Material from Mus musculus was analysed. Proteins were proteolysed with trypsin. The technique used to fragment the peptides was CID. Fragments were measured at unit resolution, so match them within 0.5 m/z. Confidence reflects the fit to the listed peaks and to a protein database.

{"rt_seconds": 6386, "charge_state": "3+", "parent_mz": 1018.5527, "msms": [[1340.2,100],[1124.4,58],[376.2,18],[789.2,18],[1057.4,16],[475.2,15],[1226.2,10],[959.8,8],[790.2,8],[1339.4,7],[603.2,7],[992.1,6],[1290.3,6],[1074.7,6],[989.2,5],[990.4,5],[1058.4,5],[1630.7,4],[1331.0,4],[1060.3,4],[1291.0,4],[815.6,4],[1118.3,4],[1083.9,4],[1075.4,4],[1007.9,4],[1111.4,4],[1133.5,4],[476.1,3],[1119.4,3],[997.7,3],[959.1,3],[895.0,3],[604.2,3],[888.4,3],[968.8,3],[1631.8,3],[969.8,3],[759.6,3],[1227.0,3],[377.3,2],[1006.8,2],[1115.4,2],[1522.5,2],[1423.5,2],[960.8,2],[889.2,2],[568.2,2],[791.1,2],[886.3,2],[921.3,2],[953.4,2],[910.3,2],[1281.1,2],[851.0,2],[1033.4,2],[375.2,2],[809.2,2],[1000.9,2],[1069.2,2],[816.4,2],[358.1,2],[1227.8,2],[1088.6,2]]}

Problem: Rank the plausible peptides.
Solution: (+229.16)-QPIQITM(+15.99)PFTDIGTFETVWQVK(+229.16)
Match confidence: very high

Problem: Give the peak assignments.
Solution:
y_1 376.2
y_2 475.2
y_3 603.2
y_4 789.2
y_5 888.4
y_7 1118.3
y_10 1423.5
b_3 568.2
b_5 809.2
b_6 910.3
b_7 1057.4
b_12 1630.7
b_19^2 1226.2
y_20-H2O^2 1291.0
b_18-H2O^2 1124.4
b_15-H2O^2 or b_15-NH3^2 959.8
y_1 13C 377.3
y_2 13C 476.1
y_3 13C 604.2
y_4 13C 790.2
b_7 13C 1058.4
y_7 13C 1119.4
b_12 13C 1631.8

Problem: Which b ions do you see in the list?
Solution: b3, b5, b6, b7, b12 and b19.

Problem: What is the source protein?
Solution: CB1 cannabinoid receptor-interacting protein 1 (Cnrip1, Q5M8N0), residues 103 to 124.

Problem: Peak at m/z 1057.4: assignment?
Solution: Ion b_7 is the peak at m/z 1057.4: the first 7 residues (QPIQITM), charge 1+.

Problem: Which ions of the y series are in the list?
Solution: y1, y2, y3, y4, y5, y7 and y10.